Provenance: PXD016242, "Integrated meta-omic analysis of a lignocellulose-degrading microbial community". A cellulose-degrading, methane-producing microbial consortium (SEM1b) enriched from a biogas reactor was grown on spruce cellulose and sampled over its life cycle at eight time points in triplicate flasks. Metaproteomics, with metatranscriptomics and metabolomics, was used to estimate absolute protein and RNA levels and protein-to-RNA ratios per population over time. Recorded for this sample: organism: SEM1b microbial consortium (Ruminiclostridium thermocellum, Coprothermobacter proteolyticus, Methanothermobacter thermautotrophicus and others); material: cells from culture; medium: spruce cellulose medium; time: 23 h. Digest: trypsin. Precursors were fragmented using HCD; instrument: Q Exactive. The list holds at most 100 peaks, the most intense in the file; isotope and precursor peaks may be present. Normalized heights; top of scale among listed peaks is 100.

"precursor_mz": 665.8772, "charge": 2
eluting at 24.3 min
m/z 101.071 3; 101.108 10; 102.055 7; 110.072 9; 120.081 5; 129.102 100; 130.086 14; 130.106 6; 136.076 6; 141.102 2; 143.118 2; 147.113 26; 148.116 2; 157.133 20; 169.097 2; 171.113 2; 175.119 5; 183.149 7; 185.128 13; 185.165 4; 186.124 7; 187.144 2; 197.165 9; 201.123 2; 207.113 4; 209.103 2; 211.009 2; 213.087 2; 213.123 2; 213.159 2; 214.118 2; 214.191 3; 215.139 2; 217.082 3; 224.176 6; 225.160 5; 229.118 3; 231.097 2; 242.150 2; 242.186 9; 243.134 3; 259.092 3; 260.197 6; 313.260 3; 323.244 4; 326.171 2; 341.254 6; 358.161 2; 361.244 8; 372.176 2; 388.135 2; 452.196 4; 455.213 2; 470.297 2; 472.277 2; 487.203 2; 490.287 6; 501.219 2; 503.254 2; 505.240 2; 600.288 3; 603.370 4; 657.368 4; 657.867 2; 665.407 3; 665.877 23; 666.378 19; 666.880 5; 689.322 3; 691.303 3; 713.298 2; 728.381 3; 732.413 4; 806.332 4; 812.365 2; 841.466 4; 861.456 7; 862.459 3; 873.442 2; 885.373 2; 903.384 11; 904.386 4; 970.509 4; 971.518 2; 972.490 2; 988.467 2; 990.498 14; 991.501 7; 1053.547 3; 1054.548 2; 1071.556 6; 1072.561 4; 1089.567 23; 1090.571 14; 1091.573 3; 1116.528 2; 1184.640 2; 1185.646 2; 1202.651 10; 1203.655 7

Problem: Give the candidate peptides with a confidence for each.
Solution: KLVQ[Deamidated]EEIETIK
Confidence in the match: 0.99

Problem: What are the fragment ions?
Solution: a1 101.11; E immonium 102.06; y1-H2O 129.10; y1-NH3 130.09; y1-H2O iso1 130.11; y1 147.11; y1 iso1 148.12; a2 214.19; b2-H2O 224.18; b2-NH3 225.16; b2 242.19; y2 260.20; a3 313.26; b3-H2O 323.24; b3 341.25; int VQ[Deamidated]E 358.16; y3 361.24; int EEI 372.18; int Q[Deamidated]EE 388.14; b4 470.30; y4-H2O 472.28; int VQ[Deamidated]EE 487.20; y4 490.29; int Q[Deamidated]EEI 501.22; y5 603.37; p-NH3^2 657.37; p-NH3^2 iso1 657.87; p^2 665.88; p^2 iso1 666.38; p^2 iso2 666.88; b6 728.38; y6 732.41; b7 841.47; y7 861.46; y7 iso1 862.46; b8 970.51; b8 iso1 971.52; y8-H2O 972.49; y8 990.50; y8 iso1 991.50; b9-H2O 1053.55; b9-H2O iso1 1054.55; b9 1071.56; b9 iso1 1072.56; y9 1089.57; y9 iso1 1090.57; y9 iso2 1091.57; b10 1184.64; b10 iso1 1185.65; y10 1202.65; y10 iso1 1203.66

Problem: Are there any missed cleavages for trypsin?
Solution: 1, after K1.

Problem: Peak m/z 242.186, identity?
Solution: The identity of the m/z 242.186 peak is b2: the first 2 residues (KL), charge 1+.

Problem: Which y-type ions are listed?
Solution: y1, y2, y3, y4, y5, y6, y7, y8, y9 and y10.

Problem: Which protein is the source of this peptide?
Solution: Glutamate synthase (NADPH), homotetrameric (Cthe_0372, A3DCD1, Acetivibrio thermocellus), residues 191 to 201.